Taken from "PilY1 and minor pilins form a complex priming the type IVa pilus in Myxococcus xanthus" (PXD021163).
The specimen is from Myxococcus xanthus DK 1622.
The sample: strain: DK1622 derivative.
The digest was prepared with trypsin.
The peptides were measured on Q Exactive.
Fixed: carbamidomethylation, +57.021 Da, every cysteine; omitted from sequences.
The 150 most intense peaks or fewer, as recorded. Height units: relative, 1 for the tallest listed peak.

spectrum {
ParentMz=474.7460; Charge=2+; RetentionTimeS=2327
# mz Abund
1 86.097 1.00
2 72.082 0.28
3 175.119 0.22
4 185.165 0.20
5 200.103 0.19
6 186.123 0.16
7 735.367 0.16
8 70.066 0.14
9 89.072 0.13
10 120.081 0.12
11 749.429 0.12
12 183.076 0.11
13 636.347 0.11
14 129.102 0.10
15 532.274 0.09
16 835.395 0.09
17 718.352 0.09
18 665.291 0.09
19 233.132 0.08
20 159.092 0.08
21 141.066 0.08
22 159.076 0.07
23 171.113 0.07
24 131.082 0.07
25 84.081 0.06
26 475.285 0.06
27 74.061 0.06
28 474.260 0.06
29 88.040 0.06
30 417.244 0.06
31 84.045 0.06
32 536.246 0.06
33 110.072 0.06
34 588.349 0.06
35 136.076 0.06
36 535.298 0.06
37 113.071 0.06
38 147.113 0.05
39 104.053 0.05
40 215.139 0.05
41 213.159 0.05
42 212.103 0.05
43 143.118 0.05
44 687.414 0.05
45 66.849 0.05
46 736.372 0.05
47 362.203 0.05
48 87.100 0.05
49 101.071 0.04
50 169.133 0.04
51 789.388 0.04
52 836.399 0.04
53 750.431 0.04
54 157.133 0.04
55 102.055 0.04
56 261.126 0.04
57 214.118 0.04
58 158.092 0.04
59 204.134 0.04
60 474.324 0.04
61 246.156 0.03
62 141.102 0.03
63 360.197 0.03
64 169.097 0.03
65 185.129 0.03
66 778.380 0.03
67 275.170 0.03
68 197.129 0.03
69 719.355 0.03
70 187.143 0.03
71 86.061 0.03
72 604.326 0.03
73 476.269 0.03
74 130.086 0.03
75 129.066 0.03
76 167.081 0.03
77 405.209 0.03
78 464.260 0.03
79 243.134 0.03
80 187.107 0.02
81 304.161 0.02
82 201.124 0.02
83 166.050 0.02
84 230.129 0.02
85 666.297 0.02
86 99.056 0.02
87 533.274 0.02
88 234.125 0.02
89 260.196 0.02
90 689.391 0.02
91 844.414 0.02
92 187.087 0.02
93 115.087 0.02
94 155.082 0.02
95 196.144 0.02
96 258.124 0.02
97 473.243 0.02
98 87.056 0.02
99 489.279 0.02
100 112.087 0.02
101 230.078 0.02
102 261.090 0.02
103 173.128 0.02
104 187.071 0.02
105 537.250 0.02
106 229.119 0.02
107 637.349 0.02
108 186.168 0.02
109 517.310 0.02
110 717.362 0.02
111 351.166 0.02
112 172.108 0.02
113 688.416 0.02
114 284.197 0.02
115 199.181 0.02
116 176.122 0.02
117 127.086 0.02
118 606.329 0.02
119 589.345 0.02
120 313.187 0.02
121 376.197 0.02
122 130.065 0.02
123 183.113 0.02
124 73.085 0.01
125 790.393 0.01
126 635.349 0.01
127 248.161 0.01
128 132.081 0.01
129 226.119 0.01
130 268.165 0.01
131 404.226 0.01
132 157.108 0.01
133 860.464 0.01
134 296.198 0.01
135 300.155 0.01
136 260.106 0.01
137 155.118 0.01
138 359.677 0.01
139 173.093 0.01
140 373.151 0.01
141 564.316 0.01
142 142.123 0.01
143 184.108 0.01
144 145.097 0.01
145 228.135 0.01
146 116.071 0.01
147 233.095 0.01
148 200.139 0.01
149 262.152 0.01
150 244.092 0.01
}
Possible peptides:
  LGLEMTER: 0.99
PTMs: none
Intensity explained: 29%
Backbone bonds with an ion: 7 of 7
Protein match: ATP-dependent metalloprotease, FtsH family (MXAN_2898, Q1D8B4)
Residues: 440-447
Species: Myxococcus xanthus
Precursor neutral mass: 947.477 Da
Order taken from the database: none
Marked peaks:
  74.061 imm T
  84.045 imm E-H2O
  86.097 imm L/I
  87.100 imm L/I iso1
  102.055 imm E
  104.053 imm M
  112.087 imm R-NH3
  143.118 a2
  157.108 y1-H2O
  158.092 y1-NH3
  171.113 b2
  175.119 y1
  176.122 y1 iso1
  284.197 b3
  300.155 int(GLE)
  304.161 y2
  405.209 y3
  536.246 y4
  537.250 y4 iso1
  665.291 y5
  666.297 y5 iso1
  778.380 y6
  835.395 y7
  836.399 y7 iso1